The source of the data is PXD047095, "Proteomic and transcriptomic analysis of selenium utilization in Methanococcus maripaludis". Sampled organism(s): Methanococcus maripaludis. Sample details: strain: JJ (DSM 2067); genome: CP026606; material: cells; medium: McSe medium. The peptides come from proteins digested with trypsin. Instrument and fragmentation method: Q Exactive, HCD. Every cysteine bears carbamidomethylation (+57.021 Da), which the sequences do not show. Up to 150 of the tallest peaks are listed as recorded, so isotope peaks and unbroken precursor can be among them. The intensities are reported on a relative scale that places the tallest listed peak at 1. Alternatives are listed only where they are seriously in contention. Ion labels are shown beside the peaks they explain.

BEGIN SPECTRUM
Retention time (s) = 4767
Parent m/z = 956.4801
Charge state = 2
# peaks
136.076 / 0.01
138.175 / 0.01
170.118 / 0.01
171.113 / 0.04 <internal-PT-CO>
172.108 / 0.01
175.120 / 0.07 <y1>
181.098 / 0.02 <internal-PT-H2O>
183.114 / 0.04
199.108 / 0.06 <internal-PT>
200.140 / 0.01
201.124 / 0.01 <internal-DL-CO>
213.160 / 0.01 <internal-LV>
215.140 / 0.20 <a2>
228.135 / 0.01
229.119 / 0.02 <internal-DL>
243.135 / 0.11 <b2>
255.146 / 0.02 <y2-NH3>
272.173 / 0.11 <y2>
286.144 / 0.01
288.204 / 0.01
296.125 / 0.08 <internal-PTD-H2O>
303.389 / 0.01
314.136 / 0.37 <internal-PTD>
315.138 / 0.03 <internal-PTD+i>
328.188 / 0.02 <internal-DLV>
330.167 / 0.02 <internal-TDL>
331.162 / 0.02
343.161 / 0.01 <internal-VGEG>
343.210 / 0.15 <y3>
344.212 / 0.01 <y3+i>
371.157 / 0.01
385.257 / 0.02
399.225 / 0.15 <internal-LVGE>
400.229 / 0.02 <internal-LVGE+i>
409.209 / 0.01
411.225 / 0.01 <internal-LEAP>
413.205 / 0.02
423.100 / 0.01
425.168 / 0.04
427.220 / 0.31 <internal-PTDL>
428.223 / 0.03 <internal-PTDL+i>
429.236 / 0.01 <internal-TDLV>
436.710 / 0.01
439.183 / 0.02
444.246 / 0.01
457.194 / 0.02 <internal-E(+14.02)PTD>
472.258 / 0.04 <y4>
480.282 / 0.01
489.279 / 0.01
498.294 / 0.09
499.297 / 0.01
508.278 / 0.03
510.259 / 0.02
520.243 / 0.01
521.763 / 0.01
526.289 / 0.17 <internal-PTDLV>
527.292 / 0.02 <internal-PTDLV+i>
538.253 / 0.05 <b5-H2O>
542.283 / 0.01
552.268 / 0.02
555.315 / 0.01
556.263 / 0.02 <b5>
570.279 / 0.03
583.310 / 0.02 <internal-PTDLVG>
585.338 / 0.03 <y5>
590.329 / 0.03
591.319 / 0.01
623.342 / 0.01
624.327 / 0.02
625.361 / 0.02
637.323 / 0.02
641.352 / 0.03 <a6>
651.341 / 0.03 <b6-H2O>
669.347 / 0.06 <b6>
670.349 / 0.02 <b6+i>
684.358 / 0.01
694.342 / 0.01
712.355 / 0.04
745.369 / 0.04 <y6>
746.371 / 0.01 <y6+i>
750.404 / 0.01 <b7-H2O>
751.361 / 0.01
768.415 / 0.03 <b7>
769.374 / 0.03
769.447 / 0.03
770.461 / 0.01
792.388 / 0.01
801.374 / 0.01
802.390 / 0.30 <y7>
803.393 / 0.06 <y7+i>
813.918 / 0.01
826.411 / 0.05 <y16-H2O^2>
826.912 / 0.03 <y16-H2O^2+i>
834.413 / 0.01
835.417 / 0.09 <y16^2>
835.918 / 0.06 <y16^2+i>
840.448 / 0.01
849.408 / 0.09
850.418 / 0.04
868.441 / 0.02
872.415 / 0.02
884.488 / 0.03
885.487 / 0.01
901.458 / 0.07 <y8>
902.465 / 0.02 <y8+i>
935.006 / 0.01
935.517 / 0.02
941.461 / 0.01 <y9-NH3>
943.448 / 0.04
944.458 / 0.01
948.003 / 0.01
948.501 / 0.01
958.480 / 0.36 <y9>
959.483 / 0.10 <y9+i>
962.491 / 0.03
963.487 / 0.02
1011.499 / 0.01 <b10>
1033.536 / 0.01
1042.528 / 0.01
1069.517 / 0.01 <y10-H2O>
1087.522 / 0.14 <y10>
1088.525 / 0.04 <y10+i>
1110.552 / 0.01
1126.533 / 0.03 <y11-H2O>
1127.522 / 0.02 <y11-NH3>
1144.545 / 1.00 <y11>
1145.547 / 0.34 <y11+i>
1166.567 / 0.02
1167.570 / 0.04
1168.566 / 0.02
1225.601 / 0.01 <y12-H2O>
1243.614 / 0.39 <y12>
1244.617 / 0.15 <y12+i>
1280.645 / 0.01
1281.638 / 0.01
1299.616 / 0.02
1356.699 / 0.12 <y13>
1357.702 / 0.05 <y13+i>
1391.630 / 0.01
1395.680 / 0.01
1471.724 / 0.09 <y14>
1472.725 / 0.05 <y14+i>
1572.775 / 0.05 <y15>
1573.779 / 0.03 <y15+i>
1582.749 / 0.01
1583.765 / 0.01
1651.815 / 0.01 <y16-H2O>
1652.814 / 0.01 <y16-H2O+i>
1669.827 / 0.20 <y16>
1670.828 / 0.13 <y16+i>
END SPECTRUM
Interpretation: VE(+14.02)PTDLVGEGVGCLEAPR [90%]
Mods: methylation on E2
Precursor mass error: +2.5 ppm
Intensity explained: 82%
Cleavages seen: 16 of 17
Order taken from the database: V1-E2